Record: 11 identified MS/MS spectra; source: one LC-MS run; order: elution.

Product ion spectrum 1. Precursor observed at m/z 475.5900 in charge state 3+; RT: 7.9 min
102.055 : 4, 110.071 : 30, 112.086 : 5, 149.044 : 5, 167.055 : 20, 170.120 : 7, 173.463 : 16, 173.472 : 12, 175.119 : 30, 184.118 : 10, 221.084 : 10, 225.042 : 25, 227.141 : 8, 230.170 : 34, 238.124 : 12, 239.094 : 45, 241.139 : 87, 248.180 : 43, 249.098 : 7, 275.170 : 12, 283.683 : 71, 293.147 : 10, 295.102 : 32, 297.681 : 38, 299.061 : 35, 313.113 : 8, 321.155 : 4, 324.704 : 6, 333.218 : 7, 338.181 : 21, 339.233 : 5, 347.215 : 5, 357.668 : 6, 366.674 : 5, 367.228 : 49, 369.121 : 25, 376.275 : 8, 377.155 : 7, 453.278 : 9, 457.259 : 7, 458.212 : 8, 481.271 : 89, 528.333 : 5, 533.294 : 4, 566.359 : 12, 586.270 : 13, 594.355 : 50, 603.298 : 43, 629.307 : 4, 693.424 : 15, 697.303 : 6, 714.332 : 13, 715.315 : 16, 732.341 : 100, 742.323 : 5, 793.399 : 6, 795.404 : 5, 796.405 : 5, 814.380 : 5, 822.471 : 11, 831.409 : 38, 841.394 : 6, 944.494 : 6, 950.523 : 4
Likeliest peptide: (+229.16)-HNLVEQHYR
Est. probability: 0.99
Fragment assignments:
| m/z | ion |
|---|---|
| 175.119 | y_1 +R |
| 338.181 | y_2 +Y |
| 238.124 | y_3++ +H |
| 603.298 | y_4 +Q |
| 732.341 | y_5 +E |
| 366.674 | y_5++ |
| 831.409 | y_6 +V |
| 944.494 | y_7 +L |
| 367.228 | b_1 +(+229.16)-H |
| 184.118 | b_1++ |
| 481.271 | b_2 +N |
| 241.139 | b_2++ |
| 594.355 | b_3 +L |
| 297.681 | b_3++ |
| 693.424 | b_4 +V |
| 347.215 | b_4++ |
| 822.471 | b_5 +E |
| 950.523 | b_6 +Q |
| 321.155 | y_2-NH3 |
| 458.212 | y_3-NH3 |
| 586.270 | y_4-NH3 |
| 714.332 | y_5-H2O |
| 715.315 | y_5-NH3 |
| 357.668 | y_5-H2O++ |
| 814.380 | y_6-NH3 |
| 339.233 | a_1 |
| 453.278 | a_2 |
| 566.359 | a_3 |
| 102.055 | imm E |
| 110.071 | imm H |
| 112.086 | imm R-NH3 |
| 230.170 | intact tag |

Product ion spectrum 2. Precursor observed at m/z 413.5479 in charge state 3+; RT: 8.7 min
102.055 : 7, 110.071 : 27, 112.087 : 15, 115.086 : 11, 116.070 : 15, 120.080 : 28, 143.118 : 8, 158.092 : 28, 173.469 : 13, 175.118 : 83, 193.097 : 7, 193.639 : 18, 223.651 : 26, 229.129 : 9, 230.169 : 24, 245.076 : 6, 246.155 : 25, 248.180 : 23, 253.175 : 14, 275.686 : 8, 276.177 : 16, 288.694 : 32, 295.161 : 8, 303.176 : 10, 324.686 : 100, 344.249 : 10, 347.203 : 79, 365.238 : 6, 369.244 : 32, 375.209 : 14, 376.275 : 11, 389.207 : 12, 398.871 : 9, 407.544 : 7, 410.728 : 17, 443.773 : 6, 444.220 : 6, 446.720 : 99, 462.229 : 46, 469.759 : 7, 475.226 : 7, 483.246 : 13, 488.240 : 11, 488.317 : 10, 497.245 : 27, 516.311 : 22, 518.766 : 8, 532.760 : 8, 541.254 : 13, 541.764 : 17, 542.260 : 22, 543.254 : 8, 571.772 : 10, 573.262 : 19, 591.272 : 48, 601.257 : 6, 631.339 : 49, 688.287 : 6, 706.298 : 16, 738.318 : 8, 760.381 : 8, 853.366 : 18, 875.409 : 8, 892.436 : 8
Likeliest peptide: (+229.16)-RFDEDTAR
Est. probability: 0.99
Fragment assignments:
| m/z | ion |
|---|---|
| 175.118 | y_1 +R |
| 246.155 | y_2 +A |
| 347.203 | y_3 +T |
| 462.229 | y_4 +D |
| 591.272 | y_5 +E |
| 706.298 | y_6 +D |
| 853.366 | y_7 +F |
| 193.639 | b_1++ +(+229.16)-R |
| 324.686 | b_3++ +FD |
| 389.207 | b_4++ +E |
| 892.436 | b_5 +D |
| 446.720 | b_5++ |
| 497.245 | b_6++ +T |
| 532.760 | b_7++ +A |
| 158.092 | y_1-NH3 |
| 229.129 | y_2-NH3 |
| 444.220 | y_4-H2O |
| 573.262 | y_5-H2O |
| 688.287 | y_6-H2O |
| 516.311 | b_2-NH3 |
| 631.339 | b_3-NH3 |
| 760.381 | b_4-NH3 |
| 875.409 | b_5-NH3 |
| 488.240 | b_6-H2O++ |
| 407.544 | prec-H2O+++ |
| 245.076 | internal DE |
| 102.055 | imm E |
| 112.087 | imm R-NH3 |
| 120.080 | imm F |
| 230.169 | intact tag |

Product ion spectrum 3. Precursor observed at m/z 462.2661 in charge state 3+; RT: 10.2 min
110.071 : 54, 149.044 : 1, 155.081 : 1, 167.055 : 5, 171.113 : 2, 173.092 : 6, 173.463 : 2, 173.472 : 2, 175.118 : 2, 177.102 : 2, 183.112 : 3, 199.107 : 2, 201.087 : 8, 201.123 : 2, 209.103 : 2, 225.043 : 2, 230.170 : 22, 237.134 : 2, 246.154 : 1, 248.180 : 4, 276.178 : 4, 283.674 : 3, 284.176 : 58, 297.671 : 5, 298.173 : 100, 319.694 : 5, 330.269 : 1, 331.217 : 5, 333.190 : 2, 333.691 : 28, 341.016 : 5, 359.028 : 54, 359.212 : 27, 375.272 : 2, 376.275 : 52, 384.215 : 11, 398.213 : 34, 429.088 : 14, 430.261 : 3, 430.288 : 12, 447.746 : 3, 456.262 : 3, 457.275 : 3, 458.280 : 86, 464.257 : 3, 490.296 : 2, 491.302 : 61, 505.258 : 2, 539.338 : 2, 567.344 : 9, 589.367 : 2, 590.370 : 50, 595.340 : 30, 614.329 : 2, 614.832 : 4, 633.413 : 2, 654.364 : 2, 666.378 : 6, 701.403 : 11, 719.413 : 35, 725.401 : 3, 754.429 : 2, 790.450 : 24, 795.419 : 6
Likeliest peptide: (+229.16)-EVHAEVDK(+229.16)
Est. probability: 0.99
Fragment assignments:
| m/z | ion |
|---|---|
| 376.275 | y_1 +K(+229.16) |
| 491.302 | y_2 +D |
| 246.154 | y_2++ |
| 590.370 | y_3 +V |
| 719.413 | y_4 +E |
| 790.450 | y_5 +A |
| 464.257 | y_6++ +H |
| 359.212 | b_1 +(+229.16)-E |
| 458.280 | b_2 +V |
| 595.340 | b_3 +H |
| 298.173 | b_3++ |
| 666.378 | b_4 +A |
| 333.691 | b_4++ |
| 795.419 | b_5 +E |
| 398.213 | b_5++ |
| 447.746 | b_6++ +V |
| 505.258 | b_7++ +D |
| 701.403 | y_4-H2O |
| 331.217 | a_1 |
| 430.288 | a_2 |
| 567.344 | a_3 |
| 456.262 | prec-H2O+++ |
| 173.092 | internal AE-CO |
| 201.087 | internal AE |
| 209.103 | internal HA |
| 237.134 | internal VH |
| 110.071 | imm H |
| 230.170 | intact tag |

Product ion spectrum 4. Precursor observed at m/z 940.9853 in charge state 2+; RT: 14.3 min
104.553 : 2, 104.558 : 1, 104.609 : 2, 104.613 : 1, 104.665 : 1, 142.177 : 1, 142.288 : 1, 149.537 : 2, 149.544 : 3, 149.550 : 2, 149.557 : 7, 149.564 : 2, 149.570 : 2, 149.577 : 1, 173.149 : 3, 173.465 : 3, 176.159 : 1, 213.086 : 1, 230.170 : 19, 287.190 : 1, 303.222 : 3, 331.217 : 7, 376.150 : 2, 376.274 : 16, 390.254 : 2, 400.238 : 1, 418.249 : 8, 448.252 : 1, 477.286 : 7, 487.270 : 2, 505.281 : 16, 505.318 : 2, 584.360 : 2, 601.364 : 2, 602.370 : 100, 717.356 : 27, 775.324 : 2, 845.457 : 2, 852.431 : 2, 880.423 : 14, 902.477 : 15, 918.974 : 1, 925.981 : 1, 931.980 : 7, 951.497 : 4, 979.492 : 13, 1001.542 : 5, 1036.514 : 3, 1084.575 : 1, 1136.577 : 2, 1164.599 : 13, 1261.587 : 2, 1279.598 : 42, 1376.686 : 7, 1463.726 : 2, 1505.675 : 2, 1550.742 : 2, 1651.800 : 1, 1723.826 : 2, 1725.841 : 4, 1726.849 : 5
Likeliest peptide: (+229.16)-TSSPDYVGQDPEK(+229.16)
Est. probability: 0.99
Fragment assignments:
| m/z | ion |
|---|---|
| 376.274 | y_1 +K(+229.16) |
| 505.318 | y_2 +E |
| 602.370 | y_3 +P |
| 845.457 | y_5 +QD |
| 902.477 | y_6 +G |
| 1001.542 | y_7 +V |
| 1164.599 | y_8 +Y |
| 1376.686 | y_10 +PD |
| 1463.726 | y_11 +S |
| 1550.742 | y_12 +S |
| 331.217 | b_1 +(+229.16)-T |
| 418.249 | b_2 +S |
| 505.281 | b_3 +S |
| 717.356 | b_5 +PD |
| 880.423 | b_6 +Y |
| 979.492 | b_7 +V |
| 1036.514 | b_8 +G |
| 1279.598 | b_10 +QD |
| 584.360 | y_3-H2O |
| 400.238 | b_2-H2O |
| 487.270 | b_3-H2O |
| 1261.587 | b_10-H2O |
| 303.222 | a_1 |
| 390.254 | a_2 |
| 477.286 | a_3 |
| 852.431 | a_6 |
| 951.497 | a_7 |
| 931.980 | prec-H2O++ |
| 213.086 | internal PD |
| 376.150 | internal PDY |
| 230.170 | intact tag |

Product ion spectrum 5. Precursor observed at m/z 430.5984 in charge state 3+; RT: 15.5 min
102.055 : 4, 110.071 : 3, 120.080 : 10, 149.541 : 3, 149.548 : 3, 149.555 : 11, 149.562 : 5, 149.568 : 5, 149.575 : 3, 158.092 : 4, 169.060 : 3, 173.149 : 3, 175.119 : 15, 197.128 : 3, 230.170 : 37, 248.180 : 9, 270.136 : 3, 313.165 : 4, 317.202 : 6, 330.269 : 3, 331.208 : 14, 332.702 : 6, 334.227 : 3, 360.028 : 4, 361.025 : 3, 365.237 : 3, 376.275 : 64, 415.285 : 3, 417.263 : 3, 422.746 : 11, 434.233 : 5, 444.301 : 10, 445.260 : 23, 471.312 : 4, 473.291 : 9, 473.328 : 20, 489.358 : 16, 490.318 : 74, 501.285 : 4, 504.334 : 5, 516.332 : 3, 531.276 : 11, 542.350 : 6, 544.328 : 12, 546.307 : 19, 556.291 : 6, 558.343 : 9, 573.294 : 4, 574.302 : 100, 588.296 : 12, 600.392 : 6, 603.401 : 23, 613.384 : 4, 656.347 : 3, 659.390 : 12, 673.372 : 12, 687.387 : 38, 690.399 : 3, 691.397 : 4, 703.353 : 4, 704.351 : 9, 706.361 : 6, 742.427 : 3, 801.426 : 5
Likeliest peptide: (+229.16)-SQELINK(+229.16)
Est. probability: 0.98
Fragment assignments:
| m/z | ion |
|---|---|
| 376.275 | y_1 +K(+229.16) |
| 490.318 | y_2 +N |
| 603.401 | y_3 +I |
| 317.202 | b_1 +(+229.16)-S |
| 445.260 | b_2 +Q |
| 574.302 | b_3 +E |
| 687.387 | b_4 +L |
| 473.291 | y_2-NH3 |
| 556.291 | b_3-H2O |
| 417.263 | a_2 |
| 546.307 | a_3 |
| 659.390 | a_4 |
| 102.055 | imm E |
| 230.170 | intact tag |

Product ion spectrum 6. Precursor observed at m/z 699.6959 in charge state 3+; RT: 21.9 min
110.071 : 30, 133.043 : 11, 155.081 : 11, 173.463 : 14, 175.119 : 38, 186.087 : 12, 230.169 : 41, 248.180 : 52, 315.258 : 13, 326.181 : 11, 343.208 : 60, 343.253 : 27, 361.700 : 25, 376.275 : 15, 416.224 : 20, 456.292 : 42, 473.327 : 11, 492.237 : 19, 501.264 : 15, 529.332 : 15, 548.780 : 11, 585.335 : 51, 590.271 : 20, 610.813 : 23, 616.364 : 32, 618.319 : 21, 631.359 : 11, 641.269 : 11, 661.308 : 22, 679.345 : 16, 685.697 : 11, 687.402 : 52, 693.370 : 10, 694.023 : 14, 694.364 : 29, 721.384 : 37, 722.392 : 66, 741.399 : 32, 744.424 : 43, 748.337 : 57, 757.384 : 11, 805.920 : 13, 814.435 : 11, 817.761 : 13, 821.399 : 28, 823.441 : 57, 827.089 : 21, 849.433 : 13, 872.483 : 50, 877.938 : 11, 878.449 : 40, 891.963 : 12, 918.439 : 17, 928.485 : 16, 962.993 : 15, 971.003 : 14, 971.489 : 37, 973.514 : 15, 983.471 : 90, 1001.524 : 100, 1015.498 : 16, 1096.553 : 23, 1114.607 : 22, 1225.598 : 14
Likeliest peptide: (+229.16)-IWSAGQEIC(+57.02)THEIPAR
Est. probability: 0.99
Fragment assignments:
| m/z | ion |
|---|---|
| 175.119 | y_1 +R |
| 343.208 | y_3 +PA |
| 456.292 | y_4 +I |
| 585.335 | y_5 +E |
| 722.392 | y_6 +H |
| 361.700 | y_6++ |
| 823.441 | y_7 +T |
| 983.471 | y_8 +C(+57.02) |
| 492.237 | y_8++ |
| 1096.553 | y_9 +I |
| 548.780 | y_9++ |
| 1225.598 | y_10 +E |
| 343.253 | b_1 +(+229.16)-I |
| 529.332 | b_2 +W |
| 616.364 | b_3 +S |
| 687.402 | b_4 +A |
| 744.424 | b_5 +G |
| 872.483 | b_6 +Q |
| 1001.524 | b_7 +E |
| 1114.607 | b_8 +I |
| 821.399 | b_12++ |
| 877.938 | b_13++ +I |
| 326.181 | y_3-NH3 |
| 315.258 | a_1 |
| 694.023 | prec-NH3+++ |
| 186.087 | internal GQ |
| 110.071 | imm H |
| 133.043 | imm C(cam) |
| 230.169 | intact tag |

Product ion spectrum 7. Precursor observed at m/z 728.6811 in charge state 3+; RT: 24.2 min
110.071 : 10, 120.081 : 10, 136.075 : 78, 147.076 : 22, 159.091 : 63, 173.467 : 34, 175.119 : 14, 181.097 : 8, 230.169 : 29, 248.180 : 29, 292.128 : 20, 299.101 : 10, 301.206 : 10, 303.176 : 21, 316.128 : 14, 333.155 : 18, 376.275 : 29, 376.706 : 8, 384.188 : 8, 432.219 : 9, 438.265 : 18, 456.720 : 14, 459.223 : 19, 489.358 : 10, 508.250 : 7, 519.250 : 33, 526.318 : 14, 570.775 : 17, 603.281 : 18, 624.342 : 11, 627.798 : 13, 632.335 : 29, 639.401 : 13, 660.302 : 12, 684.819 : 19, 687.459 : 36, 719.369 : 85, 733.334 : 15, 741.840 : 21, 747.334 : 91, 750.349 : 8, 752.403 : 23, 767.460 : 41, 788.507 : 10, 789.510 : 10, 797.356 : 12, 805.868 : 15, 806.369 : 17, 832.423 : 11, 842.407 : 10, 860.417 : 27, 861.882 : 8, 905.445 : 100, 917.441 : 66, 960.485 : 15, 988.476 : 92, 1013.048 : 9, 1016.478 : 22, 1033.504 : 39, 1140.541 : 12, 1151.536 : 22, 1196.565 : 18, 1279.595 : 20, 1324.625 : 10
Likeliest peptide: (+229.16)-EEDGSIGAYQWSLSEQR
Est. probability: 0.99
Fragment assignments:
| m/z | ion |
|---|---|
| 175.119 | y_1 +R |
| 303.176 | y_2 +Q |
| 432.219 | y_3 +E |
| 519.250 | y_4 +S |
| 632.335 | y_5 +L |
| 719.369 | y_6 +S |
| 905.445 | y_7 +W |
| 1033.504 | y_8 +Q |
| 1196.565 | y_9 +Y |
| 1324.625 | y_11 +GA |
| 603.281 | b_3 +(+229.16)-EED |
| 660.302 | b_4 +G |
| 747.334 | b_5 +S |
| 860.417 | b_6 +I |
| 917.441 | b_7 +G |
| 988.476 | b_8 +A |
| 1151.536 | b_9 +Y |
| 1279.595 | b_10 +Q |
| 1016.478 | y_8-NH3 |
| 508.250 | y_8-H2O++ |
| 842.407 | b_6-H2O |
| 832.423 | a_6 |
| 960.485 | a_8 |
| 292.128 | internal YQ |
| 136.075 | imm Y |
| 159.091 | imm W |
| 230.169 | intact tag |

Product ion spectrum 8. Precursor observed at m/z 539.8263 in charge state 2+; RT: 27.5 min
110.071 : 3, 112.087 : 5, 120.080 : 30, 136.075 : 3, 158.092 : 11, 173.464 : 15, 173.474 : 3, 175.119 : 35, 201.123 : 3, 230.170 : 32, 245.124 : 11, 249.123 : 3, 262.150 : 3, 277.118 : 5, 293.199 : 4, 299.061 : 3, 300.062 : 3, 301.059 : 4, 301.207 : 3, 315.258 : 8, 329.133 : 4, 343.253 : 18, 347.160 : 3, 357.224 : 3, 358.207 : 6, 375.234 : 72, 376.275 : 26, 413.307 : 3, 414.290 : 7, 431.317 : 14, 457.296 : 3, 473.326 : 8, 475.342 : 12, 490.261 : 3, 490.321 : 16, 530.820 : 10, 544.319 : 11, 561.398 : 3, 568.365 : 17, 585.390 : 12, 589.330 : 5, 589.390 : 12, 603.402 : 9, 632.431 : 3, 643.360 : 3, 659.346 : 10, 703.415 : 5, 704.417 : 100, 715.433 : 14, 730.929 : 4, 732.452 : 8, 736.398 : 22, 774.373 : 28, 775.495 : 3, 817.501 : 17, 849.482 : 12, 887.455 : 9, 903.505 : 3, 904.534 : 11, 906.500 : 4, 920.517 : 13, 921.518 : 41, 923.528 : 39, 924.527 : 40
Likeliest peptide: (+229.16)-LFVDLSR
Est. probability: 0.99
Fragment assignments:
| m/z | ion |
|---|---|
| 175.119 | y_1 +R |
| 262.150 | y_2 +S |
| 375.234 | y_3 +L |
| 490.261 | y_4 +D |
| 589.330 | y_5 +V |
| 736.398 | y_6 +F |
| 343.253 | b_1 +(+229.16)-L |
| 490.321 | b_2 +F |
| 589.390 | b_3 +V |
| 704.417 | b_4 +D |
| 817.501 | b_5 +L |
| 904.534 | b_6 +S |
| 158.092 | y_1-NH3 |
| 245.124 | y_2-NH3 |
| 357.224 | y_3-H2O |
| 358.207 | y_3-NH3 |
| 315.258 | a_1 |
| 561.398 | a_3 |
| 530.820 | prec-H2O++ |
| 201.123 | internal LS |
| 112.087 | imm R-NH3 |
| 120.080 | imm F |
| 230.170 | intact tag |

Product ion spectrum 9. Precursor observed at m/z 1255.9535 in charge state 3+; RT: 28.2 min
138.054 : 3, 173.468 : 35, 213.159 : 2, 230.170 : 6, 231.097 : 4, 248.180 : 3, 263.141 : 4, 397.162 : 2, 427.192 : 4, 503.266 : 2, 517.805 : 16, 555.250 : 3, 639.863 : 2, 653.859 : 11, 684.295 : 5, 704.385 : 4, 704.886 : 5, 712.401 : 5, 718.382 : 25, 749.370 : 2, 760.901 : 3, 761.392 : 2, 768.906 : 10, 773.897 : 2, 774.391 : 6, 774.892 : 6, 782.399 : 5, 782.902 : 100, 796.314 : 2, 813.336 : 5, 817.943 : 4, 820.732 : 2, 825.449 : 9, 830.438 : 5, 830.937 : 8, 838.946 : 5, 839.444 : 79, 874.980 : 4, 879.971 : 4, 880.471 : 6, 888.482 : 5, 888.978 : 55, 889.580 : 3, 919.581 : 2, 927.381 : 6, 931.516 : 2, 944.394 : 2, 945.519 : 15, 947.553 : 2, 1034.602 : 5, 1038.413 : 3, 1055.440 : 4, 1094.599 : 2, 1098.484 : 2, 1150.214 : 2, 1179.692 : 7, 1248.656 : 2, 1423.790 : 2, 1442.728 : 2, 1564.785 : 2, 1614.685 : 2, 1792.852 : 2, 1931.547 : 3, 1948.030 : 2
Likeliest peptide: (+229.16)-K(+229.16)FANDTGNEELVLPGSGQQEENQTETEVIM
Est. probability: 0.90
Fragment assignments:
| m/z | ion |
|---|---|
| 263.141 | y_2 +IM |
| 919.581 | b_4 |
| 1034.602 | b_5 +D |
| 517.805 | b_5++ |
| 653.859 | b_8++ +TGN |
| 718.382 | b_9++ +E |
| 1564.785 | b_10 +E |
| 782.902 | b_10++ |
| 839.444 | b_11++ +L |
| 888.978 | b_12++ +V |
| 945.519 | b_13++ +L |
| 773.897 | b_10-H2O++ |
| 774.391 | b_10-NH3++ |
| 830.438 | b_11-H2O++ |
| 830.937 | b_11-NH3++ |
| 879.971 | b_12-H2O++ |
| 880.471 | b_12-NH3++ |
| 213.159 | internal LV |
| 231.097 | internal TE |
| 427.192 | internal PGSGQ |
| 555.250 | internal PGSGQQ |
| 230.170 | intact tag |
| 774.892 | b_10-NH3++ isotope |

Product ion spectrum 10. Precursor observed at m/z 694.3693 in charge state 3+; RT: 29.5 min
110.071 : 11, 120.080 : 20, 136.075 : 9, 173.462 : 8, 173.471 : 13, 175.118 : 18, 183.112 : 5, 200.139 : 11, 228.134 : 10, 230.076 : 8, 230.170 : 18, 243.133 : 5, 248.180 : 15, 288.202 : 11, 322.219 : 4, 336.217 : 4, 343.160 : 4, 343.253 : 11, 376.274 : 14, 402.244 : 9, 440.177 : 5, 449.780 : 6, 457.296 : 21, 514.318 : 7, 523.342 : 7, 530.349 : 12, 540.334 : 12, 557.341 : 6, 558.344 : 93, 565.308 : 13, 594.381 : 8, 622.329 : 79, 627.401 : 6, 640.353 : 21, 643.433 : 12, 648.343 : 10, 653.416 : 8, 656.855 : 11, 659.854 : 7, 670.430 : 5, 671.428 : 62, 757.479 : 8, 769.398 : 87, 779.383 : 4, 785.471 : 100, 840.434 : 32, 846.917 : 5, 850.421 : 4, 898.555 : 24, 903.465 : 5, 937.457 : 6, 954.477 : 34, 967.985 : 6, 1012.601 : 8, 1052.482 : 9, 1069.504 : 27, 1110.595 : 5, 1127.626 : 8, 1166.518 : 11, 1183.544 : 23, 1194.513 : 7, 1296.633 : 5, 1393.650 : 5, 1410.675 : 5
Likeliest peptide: (+229.16)-LNTINLNDNAFGYNLR
Est. probability: 0.99
Fragment assignments:
| m/z | ion |
|---|---|
| 175.118 | y_1 +R |
| 288.202 | y_2 +L |
| 402.244 | y_3 +N |
| 565.308 | y_4 +Y |
| 622.329 | y_5 +G |
| 769.398 | y_6 +F |
| 840.434 | y_7 +A |
| 954.477 | y_8 +N |
| 1069.504 | y_9 +D |
| 1183.544 | y_10 +N |
| 1296.633 | y_11 +L |
| 1410.675 | y_12 +N |
| 343.253 | b_1 +(+229.16)-L |
| 457.296 | b_2 +N |
| 558.344 | b_3 +T |
| 671.428 | b_4 +I |
| 785.471 | b_5 +N |
| 898.555 | b_6 +L |
| 1012.601 | b_7 +N |
| 1127.626 | b_8 +D |
| 937.457 | y_8-NH3 |
| 1052.482 | y_9-NH3 |
| 1166.518 | y_10-NH3 |
| 1393.650 | y_12-NH3 |
| 540.334 | b_3-H2O |
| 653.416 | b_4-H2O |
| 1110.595 | b_8-NH3 |
| 530.349 | a_3 |
| 643.433 | a_4 |
| 757.479 | a_5 |
| 200.139 | internal IN-CO |
| 228.134 | internal IN |
| 230.076 | internal ND |
| 343.160 | internal LND |
| 120.080 | imm F |
| 136.075 | imm Y |
| 230.170 | intact tag |

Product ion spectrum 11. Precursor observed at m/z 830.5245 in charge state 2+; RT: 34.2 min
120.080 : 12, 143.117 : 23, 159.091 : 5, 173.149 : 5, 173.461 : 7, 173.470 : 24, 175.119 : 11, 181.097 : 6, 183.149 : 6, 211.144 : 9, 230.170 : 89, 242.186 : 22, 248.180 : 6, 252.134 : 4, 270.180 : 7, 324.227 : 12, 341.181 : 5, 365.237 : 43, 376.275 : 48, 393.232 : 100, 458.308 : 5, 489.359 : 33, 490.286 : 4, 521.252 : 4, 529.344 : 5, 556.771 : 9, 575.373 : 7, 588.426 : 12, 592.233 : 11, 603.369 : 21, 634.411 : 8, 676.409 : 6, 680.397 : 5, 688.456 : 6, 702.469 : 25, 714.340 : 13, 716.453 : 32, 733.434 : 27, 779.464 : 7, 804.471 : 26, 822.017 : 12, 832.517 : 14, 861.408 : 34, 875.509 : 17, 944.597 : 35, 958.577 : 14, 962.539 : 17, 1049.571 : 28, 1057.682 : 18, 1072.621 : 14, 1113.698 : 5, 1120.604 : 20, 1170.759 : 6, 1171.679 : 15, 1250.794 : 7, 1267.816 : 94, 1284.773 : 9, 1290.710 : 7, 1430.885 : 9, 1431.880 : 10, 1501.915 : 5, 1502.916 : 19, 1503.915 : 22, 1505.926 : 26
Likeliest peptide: (+229.16)-YPLLLENVLK(+229.16)
Est. probability: 0.99
Fragment assignments:
| m/z | ion |
|---|---|
| 376.275 | y_1 +K(+229.16) |
| 489.359 | y_2 +L |
| 588.426 | y_3 +V |
| 702.469 | y_4 +N |
| 944.597 | y_6 +LE |
| 1057.682 | y_7 +L |
| 529.344 | y_7++ |
| 1170.759 | y_8 +L |
| 1267.816 | y_9 +P |
| 634.411 | y_9++ |
| 393.232 | b_1 +(+229.16)-Y |
| 490.286 | b_2 +P |
| 603.369 | b_3 +L |
| 716.453 | b_4 +L |
| 958.577 | b_6 +LE |
| 1072.621 | b_7 +N |
| 1171.679 | b_8 +V |
| 1284.773 | b_9 +L |
| 1250.794 | y_9-NH3 |
| 365.237 | a_1 |
| 575.373 | a_3 |
| 688.456 | a_4 |
| 822.017 | prec-NH3++ |
| 183.149 | internal PL-CO |
| 211.144 | internal PL |
| 324.227 | internal PLL |
| 680.397 | internal PLLLEN |
| 230.170 | intact tag |

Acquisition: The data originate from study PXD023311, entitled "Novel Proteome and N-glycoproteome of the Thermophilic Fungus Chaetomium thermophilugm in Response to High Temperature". The sample originates from Thermochaetoides thermophila. Conditions of this sample: strain: CGMCC 3.17990; material: mycelium; medium: CCM medium; time: 3 days growth; temperature: 30, 50 and 55 °C mixed in one TMT set; fraction: 3. Cleaved with trypsin. Precursors were fragmented using HCD; instrument: Q Exactive Plus.